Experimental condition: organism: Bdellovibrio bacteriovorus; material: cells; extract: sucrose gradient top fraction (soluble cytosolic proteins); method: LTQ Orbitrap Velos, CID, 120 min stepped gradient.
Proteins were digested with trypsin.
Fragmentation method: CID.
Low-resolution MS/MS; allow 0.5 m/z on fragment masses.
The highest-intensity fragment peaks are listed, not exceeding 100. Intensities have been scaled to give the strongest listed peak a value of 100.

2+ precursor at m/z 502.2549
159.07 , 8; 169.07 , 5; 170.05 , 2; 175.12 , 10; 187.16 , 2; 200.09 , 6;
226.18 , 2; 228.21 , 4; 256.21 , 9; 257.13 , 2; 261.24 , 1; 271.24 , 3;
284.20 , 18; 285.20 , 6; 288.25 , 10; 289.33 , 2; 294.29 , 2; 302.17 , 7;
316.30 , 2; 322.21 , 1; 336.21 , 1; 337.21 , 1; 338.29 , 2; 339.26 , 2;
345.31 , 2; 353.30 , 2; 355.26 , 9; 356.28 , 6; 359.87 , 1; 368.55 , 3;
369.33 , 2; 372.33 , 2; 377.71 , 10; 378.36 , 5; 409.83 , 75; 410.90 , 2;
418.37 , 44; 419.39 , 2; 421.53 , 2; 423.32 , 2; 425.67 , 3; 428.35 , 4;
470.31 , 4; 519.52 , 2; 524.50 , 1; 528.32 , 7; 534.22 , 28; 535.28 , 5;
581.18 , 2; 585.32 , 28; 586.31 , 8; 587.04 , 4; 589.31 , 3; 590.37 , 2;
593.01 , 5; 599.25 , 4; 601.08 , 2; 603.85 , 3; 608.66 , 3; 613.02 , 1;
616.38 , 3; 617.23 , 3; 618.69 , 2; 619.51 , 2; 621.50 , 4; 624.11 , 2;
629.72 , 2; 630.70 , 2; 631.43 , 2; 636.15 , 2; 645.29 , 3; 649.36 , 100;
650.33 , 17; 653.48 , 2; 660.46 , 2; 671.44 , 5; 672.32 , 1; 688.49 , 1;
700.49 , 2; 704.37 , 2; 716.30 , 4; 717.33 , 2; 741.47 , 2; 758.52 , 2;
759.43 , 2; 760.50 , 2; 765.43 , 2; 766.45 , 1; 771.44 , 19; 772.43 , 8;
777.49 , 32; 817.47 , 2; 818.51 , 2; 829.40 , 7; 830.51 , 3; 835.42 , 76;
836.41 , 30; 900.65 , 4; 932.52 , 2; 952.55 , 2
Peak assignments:
175.12  y1
288.25  y2
534.22  y4
649.36  y5
835.42  y6
418.37  y6++
932.52  y7
169.07  b2
355.26  b3
470.31  b4
617.23  b5
716.30  b6
829.40  b7
271.24  y2-NH3
817.47  y6-H2O
599.25  b5-H2O
159.07  Imm-W
535.28  y4 M+1
650.33  y5 M+1
717.33  b6 M+1
830.51  b7 M+1
836.41  y6 M+1
Rank 1: APWDM(ox)VLR
ID confidence: 99%
Chemical formula: C45H70N12O12S; Theoretical neutral mass: 1002.4957 Da; Share of listed intensity explained: 50%; Cleavages seen: 7 of 7; Measured neutral mass: 1002.495 Da; Order not shown by the fragments: none